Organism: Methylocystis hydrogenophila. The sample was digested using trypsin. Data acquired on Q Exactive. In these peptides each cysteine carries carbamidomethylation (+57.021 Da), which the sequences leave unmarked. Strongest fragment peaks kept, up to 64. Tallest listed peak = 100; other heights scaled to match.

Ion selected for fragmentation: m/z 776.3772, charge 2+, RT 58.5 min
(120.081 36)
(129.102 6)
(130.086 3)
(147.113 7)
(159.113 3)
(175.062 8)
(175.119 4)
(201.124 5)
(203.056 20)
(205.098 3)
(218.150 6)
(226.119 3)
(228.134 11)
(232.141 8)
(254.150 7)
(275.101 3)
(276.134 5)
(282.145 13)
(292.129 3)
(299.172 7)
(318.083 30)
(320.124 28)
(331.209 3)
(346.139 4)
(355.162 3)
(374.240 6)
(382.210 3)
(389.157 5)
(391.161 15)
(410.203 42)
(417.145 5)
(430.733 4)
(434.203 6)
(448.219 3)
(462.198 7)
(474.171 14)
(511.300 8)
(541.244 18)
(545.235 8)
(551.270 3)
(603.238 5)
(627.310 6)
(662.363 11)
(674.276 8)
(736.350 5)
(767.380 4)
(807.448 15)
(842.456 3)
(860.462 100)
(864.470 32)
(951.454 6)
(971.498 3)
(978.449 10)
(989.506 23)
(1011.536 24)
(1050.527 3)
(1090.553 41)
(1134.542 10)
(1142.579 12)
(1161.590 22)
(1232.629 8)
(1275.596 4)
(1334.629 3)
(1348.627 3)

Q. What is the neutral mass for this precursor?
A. 1550.740 Da; that is (m/z − 1.00728) times 2.

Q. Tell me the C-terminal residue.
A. It is arginine (R).

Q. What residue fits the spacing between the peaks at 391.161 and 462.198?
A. Gap 71.037: alanine (A), residue mass 71.037.

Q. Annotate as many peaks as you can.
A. 175.119 -> y1+; 232.141 -> y2+; 331.209 -> y3+; 662.363 -> y6+; 382.210 -> y7++; 860.462 -> y8+; 430.733 -> y8++; 989.506 -> y9+; 1090.553 -> y10+; 1161.590 -> y11+; 1232.629 -> y12+; 320.124 -> b3+; 391.161 -> b4+; 462.198 -> b5+; 842.456 -> y8-H2O+; 971.498 -> y9-H2O+; 545.235 -> b6-H2O+; 674.276 -> b7-H2O+; 292.129 -> a3+; 434.203 -> a5+; 205.098 -> internal GF; 228.134 -> internal AVG; 276.134 -> internal GFA; 120.081 -> imm(F)

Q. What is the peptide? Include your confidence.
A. DGFAATEPTPYAVGR
Certainty: almost certain

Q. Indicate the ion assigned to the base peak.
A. The peak at m/z 860.462 is y8+: the last 8 residues (PTPYAVGR), charge 1+.

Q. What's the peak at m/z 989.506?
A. It is y9+ at m/z 989.506: the last 9 residues (EPTPYAVGR), charge 1+.

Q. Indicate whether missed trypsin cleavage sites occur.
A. Zero missed sites.